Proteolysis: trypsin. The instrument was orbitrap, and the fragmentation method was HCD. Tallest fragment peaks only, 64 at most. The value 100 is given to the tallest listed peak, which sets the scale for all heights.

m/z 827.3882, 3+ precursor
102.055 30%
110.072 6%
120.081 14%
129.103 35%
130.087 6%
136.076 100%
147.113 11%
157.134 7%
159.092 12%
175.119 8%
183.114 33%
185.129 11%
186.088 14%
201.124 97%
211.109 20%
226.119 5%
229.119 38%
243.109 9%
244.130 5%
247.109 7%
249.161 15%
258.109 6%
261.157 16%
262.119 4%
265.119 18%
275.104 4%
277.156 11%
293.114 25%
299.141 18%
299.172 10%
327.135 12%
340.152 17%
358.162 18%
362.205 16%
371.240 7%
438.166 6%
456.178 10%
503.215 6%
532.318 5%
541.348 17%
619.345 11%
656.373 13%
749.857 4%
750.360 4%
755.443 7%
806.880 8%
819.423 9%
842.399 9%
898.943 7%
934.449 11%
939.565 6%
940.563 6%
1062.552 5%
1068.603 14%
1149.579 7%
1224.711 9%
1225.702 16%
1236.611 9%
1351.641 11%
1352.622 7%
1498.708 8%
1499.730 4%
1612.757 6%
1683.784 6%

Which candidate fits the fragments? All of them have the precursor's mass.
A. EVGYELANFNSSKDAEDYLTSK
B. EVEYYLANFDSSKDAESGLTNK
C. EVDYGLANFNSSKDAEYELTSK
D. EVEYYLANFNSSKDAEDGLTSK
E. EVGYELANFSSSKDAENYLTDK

B; EVEYYLANFDSSKDAESGLTNK. How many b and y ions match? 2 for A, 19 for B, 2 for C, 11 for D and 2 for E.

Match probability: 0.99
Peak assignments: 102.055 (a1); 120.081 (imm F); 129.103 (y1-H2O); 130.087 (y1-NH3); 136.076 (imm Y); 147.113 (y1); 157.134 (internal LA-CO); 185.129 (internal LA); 186.088 (internal AN); 201.124 (a2); 211.109 (b2-H2O); 229.119 (b2); 244.130 (y2-NH3); 249.161 (internal YL-CO); 261.157 (y2); 262.119 (internal NF); 265.119 (internal EY-CO); 275.104 (internal EY-H2O); 277.156 (internal YL); 293.114 (internal EY); 299.141 (internal YY-CO); 299.172 (internal LAN); 327.135 (internal YY); 340.152 (b3-H2O); 358.162 (b3); 362.205 (y3); 438.166 (internal EYY-H2O); 456.178 (internal EYY); 503.215 (b4-H2O); 619.345 (y6); 749.857 (y14^2); 750.360 (y14^2 isotope); 806.880 (y15^2); 819.423 (y8); 842.399 (y16^2); 898.943 (y17^2); 934.449 (y9); 1062.552 (y10); 1149.579 (y11); 1236.611 (y12); 1351.641 (y13); 1498.708 (y14); 1612.757 (y15); 1683.784 (y16)